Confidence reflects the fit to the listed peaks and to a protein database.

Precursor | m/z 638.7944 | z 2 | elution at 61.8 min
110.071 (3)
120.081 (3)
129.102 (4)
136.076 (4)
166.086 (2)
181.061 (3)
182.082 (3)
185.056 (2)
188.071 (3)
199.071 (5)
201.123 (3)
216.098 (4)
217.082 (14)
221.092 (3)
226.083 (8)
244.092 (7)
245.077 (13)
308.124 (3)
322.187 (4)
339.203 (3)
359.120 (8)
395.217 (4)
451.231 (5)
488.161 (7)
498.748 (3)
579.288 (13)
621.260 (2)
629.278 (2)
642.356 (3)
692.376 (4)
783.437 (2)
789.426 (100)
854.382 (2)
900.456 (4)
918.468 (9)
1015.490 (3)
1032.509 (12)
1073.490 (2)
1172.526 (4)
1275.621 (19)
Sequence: DENEPIQERF, very high, 99%
Modified residues: none | Chemical formula: C54H81N15O21 | Theoretical neutral mass: 1275.5731 Da | Bond coverage: 8 of 9 | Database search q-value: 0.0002 | Source protein: Palladin (PALLD, Q8WX93) | Protein positions: 1123-1132 | Protein's organism: Homo sapiens | Measured neutral mass: 1275.574 Da
Matched peaks: {"y1": 166.086, "y2": 322.187, "y3": 451.231, "y4": 579.288, "y5": 692.376, "y6": 789.426, "y6²⁺": 395.217, "y7": 918.468, "y8": 1032.509, "b2": 245.077, "b3": 359.120, "b4": 488.161, "y7-H2O": 900.456, "y8-NH3": 1015.490, "a2": 217.082, "internal EN-CO": 216.098, "internal EN-H2O": 226.083, "internal EN": 244.092, "internal PIQ": 339.203, "F immonium": 120.081}

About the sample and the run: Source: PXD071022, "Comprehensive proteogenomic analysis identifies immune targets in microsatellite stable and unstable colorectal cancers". The sample was prepared from Homo sapiens. The sample: material: primary tumor tissue (large intestine); clinical group: colorectal adenocarcinoma; extract: HLA class I peptides (W6/32 immunoprecipitation). The experiment did not involve protease digestion of the sample. Spectra were acquired on Orbitrap Ascend.